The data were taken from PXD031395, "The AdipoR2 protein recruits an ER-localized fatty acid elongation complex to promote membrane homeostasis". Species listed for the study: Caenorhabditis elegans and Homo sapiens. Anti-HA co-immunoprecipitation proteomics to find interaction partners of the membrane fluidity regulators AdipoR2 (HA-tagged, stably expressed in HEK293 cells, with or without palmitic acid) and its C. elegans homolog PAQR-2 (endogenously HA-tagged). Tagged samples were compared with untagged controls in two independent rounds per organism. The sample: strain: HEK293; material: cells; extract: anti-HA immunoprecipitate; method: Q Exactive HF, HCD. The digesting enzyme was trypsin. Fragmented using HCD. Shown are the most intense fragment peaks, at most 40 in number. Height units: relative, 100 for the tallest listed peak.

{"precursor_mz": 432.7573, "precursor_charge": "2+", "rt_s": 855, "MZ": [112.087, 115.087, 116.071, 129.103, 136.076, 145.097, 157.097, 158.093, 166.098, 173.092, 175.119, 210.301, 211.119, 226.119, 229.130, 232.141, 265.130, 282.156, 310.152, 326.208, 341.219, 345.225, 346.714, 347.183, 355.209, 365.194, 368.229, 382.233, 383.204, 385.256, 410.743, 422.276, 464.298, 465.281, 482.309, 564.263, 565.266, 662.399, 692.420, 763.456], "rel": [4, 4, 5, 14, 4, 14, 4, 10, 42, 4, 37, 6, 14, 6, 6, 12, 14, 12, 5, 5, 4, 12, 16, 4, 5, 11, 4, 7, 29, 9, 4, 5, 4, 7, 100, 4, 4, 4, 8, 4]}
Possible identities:
* EPRPPIR [weak, 50%]
* ERPPPIR [very weak, 25%]
The order of two neighbouring residues is in doubt.
Observed mass: 863.500 Da
What each peak is under the best match: 112.09 Imm-R-NH3, 158.09 y1-NH3, 175.12 y1, 355.21 a3, 365.19 b3-H2O, 383.20 b3, 385.26 y3, 464.30 y4-H2O, 465.28 y4-NH3, 482.31 y4